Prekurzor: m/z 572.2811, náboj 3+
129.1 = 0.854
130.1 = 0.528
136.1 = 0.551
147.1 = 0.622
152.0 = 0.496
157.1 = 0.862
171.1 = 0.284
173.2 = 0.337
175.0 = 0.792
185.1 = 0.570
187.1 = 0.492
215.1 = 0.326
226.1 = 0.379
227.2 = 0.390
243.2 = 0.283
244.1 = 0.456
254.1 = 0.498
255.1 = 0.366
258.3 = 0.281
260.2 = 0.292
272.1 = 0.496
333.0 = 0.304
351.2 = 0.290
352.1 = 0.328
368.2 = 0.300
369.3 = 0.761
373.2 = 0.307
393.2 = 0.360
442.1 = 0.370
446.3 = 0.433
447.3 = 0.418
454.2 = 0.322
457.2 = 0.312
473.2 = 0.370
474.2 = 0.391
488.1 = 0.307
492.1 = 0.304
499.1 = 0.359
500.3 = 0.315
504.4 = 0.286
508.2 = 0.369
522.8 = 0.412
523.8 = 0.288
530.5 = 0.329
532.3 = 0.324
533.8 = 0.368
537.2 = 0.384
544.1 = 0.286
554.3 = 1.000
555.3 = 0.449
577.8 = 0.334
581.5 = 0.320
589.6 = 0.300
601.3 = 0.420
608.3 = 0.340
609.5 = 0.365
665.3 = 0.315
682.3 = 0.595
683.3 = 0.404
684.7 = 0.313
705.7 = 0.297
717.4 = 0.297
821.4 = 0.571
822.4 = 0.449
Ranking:
1) RPSTS[+79.9663]PDVLQGQPPR 80%
2) RPST[+79.9663]SPDVLQGQPPR 10%
3) RPS[+79.9663]TSPDVLQGQPPR 5%
Protein: Ubiquitin-conjugating enzyme E2 J1 (Ube2j1, Q9JJZ4); Protein positions: 264-278; Neutral mass: 1713.821 Da
Fragment matches (best match): a(1) 129.1, y(1)-H2O 157.1, b(3)++ 171.1, y(1) 175.0, a(2) 226.1, b(2) 254.1, y(2) 272.1, y(3)-H2O 351.2, y(3) 369.3, b(10)-H3PO4++ 532.3, y(5) 554.3, y(5) 13C 555.3, b(10)++ 581.5, b(6)-H3PO4 608.3, y(6) 682.3, b(7) 821.4

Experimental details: The sample was taken from Mus musculus. The measurements were made on Orbitrap Fusion Lumos. Fragments were measured at unit resolution, so match them within 0.5 m/z.